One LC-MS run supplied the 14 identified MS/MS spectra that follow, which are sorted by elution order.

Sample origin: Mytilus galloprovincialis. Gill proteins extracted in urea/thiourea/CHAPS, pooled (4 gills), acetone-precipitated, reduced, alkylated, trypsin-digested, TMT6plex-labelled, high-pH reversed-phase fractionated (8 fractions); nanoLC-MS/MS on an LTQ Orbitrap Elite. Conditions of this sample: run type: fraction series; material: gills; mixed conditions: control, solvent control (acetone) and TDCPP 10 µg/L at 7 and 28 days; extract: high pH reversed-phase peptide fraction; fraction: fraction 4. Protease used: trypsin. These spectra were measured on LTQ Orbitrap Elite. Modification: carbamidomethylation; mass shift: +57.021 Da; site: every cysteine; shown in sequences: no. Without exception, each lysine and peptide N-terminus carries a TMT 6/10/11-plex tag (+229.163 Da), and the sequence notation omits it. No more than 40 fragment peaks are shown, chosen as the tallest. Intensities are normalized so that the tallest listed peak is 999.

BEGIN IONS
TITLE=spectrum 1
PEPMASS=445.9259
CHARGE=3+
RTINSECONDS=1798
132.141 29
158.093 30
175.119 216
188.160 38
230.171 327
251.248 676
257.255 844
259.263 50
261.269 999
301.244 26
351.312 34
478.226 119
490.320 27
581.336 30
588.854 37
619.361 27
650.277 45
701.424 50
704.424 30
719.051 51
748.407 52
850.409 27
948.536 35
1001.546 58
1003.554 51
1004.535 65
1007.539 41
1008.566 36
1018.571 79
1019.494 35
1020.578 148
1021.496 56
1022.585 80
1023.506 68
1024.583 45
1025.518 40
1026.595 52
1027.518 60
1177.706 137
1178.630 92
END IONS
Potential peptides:
  VKGDSTDR (prob. 0.90)
PTMs: only the fixed ones
Formula: C50[13C]8H100N14[15N]2O19
Bond coverage: 4 of 7
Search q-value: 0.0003
Identified fragments:
y1-NH3: 158.093
y1: 175.119
tag ion: 230.171
a1: 301.244
y4: 478.226
b7 2+: 581.336
y6: 650.277
y7: 1007.539

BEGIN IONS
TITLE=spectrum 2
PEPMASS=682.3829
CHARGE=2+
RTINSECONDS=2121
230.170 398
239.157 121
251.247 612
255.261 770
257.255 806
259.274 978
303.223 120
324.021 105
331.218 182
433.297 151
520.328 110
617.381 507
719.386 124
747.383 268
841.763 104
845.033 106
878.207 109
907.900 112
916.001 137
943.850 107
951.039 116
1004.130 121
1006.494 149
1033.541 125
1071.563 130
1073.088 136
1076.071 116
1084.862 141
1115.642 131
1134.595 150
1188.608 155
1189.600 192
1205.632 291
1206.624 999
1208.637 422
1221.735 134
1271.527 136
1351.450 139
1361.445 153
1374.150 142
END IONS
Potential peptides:
  TTNSNPSGK (prob. 0.90)
PTMs: only the fixed ones
Formula: C51[13C]8H100N14[15N]2O20
Bond coverage: 4 of 8
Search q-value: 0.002
Identified fragments:
tag ion: 230.170
a1: 303.223
b1: 331.218
y2: 433.297
y3: 520.328
y4: 617.381
a5: 719.386
b5: 747.383
y8: 1033.541

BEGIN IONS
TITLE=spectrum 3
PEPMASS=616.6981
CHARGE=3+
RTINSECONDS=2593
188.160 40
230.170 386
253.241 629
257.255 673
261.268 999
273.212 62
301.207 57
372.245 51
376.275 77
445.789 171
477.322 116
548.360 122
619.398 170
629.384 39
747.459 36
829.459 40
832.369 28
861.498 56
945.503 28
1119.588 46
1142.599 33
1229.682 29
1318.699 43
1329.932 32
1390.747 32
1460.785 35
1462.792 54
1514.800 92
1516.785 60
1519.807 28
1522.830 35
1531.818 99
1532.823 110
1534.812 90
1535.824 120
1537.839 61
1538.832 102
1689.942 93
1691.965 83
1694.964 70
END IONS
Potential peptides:
  AAKEENQAATK (prob. 0.99)
PTMs: only the fixed ones
Formula: C71[13C]12H141N18[15N]3O25
Bond coverage: 9 of 10
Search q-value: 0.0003
Identified fragments:
tag ion: 230.170
a1: 273.212
b1: 301.207
b2: 372.245
y1: 376.275
y2: 477.322
y3: 548.360
y4: 619.398
y5: 747.459
y6: 861.498
y8: 1119.588
b7: 1229.682

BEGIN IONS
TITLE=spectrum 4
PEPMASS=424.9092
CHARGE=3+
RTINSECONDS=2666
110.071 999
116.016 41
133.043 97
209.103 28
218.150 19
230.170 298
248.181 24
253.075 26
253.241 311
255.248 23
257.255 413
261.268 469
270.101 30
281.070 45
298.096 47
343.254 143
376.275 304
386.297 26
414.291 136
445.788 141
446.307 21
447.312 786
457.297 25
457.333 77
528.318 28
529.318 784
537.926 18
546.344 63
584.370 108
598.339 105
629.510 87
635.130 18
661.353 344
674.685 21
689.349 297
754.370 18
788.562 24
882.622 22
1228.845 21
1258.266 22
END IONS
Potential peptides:
  LADCHAK (prob. 0.99)
PTMs: only the fixed ones
Formula: C49[13C]8H95N13[15N]2O15S
Bond coverage: 6 of 6
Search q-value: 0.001
Identified fragments:
imm H: 110.071
imm C(cam): 133.043
int. HA: 209.103
tag ion: 230.170
int. CH-CO: 270.101
int. CH: 298.096
b1: 343.254
y1: 376.275
a2: 386.297
b2: 414.291
y2: 447.312
b3: 529.318
y3: 584.370
a4: 661.353
b4: 689.349

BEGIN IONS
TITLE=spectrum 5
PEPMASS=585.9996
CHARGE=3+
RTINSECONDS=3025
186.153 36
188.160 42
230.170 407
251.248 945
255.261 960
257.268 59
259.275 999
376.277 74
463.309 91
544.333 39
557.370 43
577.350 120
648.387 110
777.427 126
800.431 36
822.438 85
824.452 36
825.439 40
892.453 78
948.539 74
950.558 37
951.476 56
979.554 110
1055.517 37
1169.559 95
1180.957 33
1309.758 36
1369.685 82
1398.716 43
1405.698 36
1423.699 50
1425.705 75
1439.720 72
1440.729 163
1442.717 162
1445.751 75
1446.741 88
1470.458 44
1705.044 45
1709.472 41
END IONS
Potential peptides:
  KNYDEANSK (prob. 0.90)
PTMs: only the fixed ones
Formula: C68[13C]12H129N16[15N]3O24
Bond coverage: 8 of 8
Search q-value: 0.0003
Identified fragments:
tag ion: 230.170
y1: 376.277
y2: 463.309
y3: 577.350
y4: 648.387
y5: 777.427
y6: 892.453
b4: 979.554
y7: 1055.517
y8: 1169.559

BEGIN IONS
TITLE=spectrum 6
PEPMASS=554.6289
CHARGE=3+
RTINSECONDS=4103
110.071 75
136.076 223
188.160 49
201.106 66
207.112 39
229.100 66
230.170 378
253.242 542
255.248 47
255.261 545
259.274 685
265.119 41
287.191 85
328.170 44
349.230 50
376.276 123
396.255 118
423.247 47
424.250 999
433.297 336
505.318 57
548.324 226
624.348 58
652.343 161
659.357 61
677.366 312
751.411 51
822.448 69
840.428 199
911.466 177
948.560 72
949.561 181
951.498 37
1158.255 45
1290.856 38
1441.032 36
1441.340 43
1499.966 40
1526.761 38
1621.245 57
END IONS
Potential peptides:
  GHPMVAYEDGK (prob. 0.99)
PTMs: only the fixed ones
Formula: C68[13C]8H118N16[15N]2O21S
Bond coverage: 9 of 10
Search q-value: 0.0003
Identified fragments:
imm H: 110.071
imm Y: 136.076
int. PM-CO: 201.106
int. PM: 229.100
tag ion: 230.170
b1: 287.191
int. PMV: 328.170
y1: 376.276
a2: 396.255
b2: 424.250
y2: 433.297
y3: 548.324
a4: 624.348
b4: 652.343
y4-H2O: 659.357
y4: 677.366
b5: 751.411
b6: 822.448
y5: 840.428
y6: 911.466

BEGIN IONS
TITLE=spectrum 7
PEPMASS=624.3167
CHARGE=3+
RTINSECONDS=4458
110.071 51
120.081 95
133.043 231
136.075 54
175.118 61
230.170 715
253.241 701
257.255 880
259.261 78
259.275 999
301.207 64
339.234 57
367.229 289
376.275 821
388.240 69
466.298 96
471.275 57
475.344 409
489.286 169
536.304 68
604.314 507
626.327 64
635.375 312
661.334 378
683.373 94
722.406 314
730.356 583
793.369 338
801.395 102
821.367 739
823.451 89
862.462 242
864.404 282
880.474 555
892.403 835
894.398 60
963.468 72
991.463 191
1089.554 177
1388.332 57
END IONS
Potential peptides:
  ASTDGCAVGTSCVK (prob. 0.99)
PTMs: only the fixed ones
Formula: C70[13C]8H133N19[15N]2O27S2
Bond coverage: 13 of 13
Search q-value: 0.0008
Identified fragments:
imm C(cam): 133.043
tag ion: 230.170
b1: 301.207
y1: 376.275
b2: 388.240
b3-H2O: 471.275
y2: 475.344
b3: 489.286
b4: 604.314
y3: 635.375
b5: 661.334
y4: 722.406
a6: 793.369
b6: 821.367
y5: 823.451
y6-H2O: 862.462
a7: 864.404
y6: 880.474
b7: 892.403
b8: 991.463

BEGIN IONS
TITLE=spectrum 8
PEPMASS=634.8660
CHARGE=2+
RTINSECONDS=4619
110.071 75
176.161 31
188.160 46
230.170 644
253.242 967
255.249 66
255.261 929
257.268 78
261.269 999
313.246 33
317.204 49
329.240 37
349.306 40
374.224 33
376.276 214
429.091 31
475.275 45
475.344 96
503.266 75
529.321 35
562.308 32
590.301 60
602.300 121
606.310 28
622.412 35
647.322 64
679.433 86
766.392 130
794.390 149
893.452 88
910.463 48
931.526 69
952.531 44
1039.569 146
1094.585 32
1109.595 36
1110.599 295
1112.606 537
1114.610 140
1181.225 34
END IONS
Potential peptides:
  SGSEGFVK (prob. 0.90)
PTMs: only the fixed ones
Formula: C51[13C]8H95N11[15N]2O17
Bond coverage: 6 of 7
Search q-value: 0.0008
Identified fragments:
tag ion: 230.170
b1: 317.204
b2: 374.224
y1: 376.276
y2: 475.344
a4: 562.308
b4: 590.301
y3: 622.412
b5: 647.322
y4: 679.433
a6: 766.392
b6: 794.390
b7: 893.452
y7: 952.531

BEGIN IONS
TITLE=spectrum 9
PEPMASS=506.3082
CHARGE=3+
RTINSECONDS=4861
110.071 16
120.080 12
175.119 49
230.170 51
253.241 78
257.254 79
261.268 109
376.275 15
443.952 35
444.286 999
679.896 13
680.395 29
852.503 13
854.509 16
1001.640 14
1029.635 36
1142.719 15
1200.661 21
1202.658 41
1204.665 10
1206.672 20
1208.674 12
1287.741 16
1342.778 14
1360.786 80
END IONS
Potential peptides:
  ALKEELAER (prob. 0.90)
PTMs: only the fixed ones
Formula: C61[13C]8H119N15[15N]2O20
Bond coverage: 3 of 8
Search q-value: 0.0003
Identified fragments:
y1: 175.119
tag ion: 230.170
a5: 1001.640
b5: 1029.635
b6: 1142.719
b8: 1342.778

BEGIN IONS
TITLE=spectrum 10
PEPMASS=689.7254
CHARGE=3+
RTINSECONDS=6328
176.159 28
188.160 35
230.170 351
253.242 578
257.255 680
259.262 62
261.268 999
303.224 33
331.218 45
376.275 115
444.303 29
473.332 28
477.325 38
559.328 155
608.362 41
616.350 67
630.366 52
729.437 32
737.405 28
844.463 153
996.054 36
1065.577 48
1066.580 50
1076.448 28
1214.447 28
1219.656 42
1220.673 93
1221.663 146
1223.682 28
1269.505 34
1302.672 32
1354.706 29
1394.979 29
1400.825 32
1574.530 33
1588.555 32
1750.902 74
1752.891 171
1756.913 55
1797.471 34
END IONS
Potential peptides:
  TLDAVDKEEMTK (prob. 0.99)
PTMs: only the fixed ones
Formula: C81[13C]12H158N17[15N]3O29S
Bond coverage: 10 of 11
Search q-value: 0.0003
Identified fragments:
tag ion: 230.170
a1: 303.224
b1: 331.218
y1: 376.275
b2: 444.303
y2: 477.325
b3: 559.328
y3: 608.362
b4: 630.366
b5: 729.437
y4: 737.405
b6: 844.463

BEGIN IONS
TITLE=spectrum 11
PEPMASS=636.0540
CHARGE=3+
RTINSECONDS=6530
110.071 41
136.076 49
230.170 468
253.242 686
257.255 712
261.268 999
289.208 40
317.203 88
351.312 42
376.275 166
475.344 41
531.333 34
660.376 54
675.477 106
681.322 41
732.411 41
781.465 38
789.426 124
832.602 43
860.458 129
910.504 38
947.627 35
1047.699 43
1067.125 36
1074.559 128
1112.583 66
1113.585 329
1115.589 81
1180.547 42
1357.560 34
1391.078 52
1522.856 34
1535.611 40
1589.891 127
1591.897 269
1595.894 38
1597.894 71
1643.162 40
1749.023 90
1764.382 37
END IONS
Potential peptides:
  SITEEAVDKVK (prob. 0.99)
PTMs: only the fixed ones
Formula: C76[13C]12H151N16[15N]3O26
Bond coverage: 9 of 10
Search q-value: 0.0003
Identified fragments:
tag ion: 230.170
a1: 289.208
b1: 317.203
y1: 376.275
y2: 475.344
b3: 531.333
b4: 660.376
b5: 789.426
y3: 832.602
b6: 860.458
y4: 947.627
b8: 1074.559

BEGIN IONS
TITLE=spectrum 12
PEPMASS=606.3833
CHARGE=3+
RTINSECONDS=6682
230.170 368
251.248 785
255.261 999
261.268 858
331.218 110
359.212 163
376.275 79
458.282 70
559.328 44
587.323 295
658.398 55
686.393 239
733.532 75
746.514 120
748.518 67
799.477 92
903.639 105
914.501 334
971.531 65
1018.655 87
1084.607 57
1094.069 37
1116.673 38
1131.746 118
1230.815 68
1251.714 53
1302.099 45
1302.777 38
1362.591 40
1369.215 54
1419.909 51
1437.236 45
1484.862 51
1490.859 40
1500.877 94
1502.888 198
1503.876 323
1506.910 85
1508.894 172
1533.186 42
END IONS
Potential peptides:
  EVEVIDGIKK (prob. 0.99)
PTMs: only the fixed ones
Formula: C74[13C]12H148N15[15N]3O23
Bond coverage: 9 of 9
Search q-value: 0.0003
Identified fragments:
tag ion: 230.170
a1: 331.218
b1: 359.212
y1: 376.275
b2: 458.282
a3: 559.328
b3: 587.323
a4: 658.398
b4: 686.393
y2: 733.532
b5: 799.477
y4: 903.639
b6: 914.501
b7: 971.531
y5: 1018.655
b8: 1084.607
y6: 1131.746
y7: 1230.815

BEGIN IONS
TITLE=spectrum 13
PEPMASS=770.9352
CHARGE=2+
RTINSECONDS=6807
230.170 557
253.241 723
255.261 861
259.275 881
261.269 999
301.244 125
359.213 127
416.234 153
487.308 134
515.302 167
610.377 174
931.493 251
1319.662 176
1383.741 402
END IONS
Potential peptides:
  EGVTTVDFSK (prob. 0.90)
PTMs: only the fixed ones
Formula: C63[13C]8H115N13[15N]2O22
Bond coverage: 4 of 9
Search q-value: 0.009
Identified fragments:
tag ion: 230.170
b1: 359.213
b2: 416.234
a3: 487.308
b3: 515.302
y3: 610.377
b7: 931.493

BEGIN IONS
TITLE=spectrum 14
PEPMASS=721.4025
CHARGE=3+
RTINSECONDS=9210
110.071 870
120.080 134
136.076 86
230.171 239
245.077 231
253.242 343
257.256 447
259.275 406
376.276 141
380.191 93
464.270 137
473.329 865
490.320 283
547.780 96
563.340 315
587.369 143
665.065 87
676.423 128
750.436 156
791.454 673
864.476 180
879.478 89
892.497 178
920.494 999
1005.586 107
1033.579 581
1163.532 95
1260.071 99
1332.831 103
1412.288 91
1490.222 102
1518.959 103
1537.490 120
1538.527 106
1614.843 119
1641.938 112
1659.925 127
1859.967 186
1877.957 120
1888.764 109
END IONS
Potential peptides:
  YAVIDELHLEYNPK (prob. 0.99)
PTMs: only the fixed ones
Formula: C95[13C]8H158N20[15N]2O28
Bond coverage: 11 of 13
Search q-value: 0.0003
Identified fragments:
imm H: 110.071
imm Y: 136.076
tag ion: 230.171
int. DE: 245.077
y1: 376.276
int. ELH: 380.191
b2: 464.270
y2: 473.329
b3: 563.340
y3: 587.369
b4: 676.423
y4: 750.436
b5: 791.454
y5: 879.478
a6: 892.497
b6: 920.494
a7: 1005.586
b7: 1033.579